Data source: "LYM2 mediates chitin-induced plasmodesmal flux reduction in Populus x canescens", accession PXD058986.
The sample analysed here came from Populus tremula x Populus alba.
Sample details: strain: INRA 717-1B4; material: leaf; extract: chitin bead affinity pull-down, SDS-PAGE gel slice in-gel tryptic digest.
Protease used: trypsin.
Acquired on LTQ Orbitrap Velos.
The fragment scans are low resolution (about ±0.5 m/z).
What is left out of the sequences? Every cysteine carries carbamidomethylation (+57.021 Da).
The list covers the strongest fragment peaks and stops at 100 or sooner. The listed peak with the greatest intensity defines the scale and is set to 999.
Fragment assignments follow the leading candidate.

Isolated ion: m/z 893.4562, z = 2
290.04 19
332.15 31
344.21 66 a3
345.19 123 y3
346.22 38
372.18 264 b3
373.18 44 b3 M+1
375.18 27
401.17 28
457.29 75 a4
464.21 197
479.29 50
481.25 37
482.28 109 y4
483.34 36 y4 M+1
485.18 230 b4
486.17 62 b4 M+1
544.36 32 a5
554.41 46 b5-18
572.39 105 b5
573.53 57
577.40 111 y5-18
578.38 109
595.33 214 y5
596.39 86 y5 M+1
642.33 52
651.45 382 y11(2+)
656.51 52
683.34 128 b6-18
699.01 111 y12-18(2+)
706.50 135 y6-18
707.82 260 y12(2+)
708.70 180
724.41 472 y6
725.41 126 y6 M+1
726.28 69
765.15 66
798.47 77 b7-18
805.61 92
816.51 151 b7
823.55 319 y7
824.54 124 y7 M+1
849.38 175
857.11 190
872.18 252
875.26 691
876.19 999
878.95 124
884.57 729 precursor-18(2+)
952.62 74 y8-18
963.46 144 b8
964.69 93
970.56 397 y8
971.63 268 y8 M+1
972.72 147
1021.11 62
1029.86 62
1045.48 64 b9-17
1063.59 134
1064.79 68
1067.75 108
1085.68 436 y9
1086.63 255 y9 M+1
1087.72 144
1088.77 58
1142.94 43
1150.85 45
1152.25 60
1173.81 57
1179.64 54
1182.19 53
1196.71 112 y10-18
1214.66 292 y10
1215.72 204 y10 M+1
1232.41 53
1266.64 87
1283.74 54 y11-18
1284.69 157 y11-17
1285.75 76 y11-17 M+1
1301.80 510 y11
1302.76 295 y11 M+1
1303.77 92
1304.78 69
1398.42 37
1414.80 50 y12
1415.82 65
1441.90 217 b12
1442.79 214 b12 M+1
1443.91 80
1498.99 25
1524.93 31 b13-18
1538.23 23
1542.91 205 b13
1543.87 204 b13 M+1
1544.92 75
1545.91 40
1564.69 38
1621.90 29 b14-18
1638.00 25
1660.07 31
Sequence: [Gln->pyro-Glu]-QFLLSEDFVEIHTPK, 0.99
Modifications: cyclisation to pyroglutamate on the N-terminus
Molecular formula: C84H124N18O25
Precursor error: -0.4 ppm
Order taken from the database: Q1-L3, P14-K15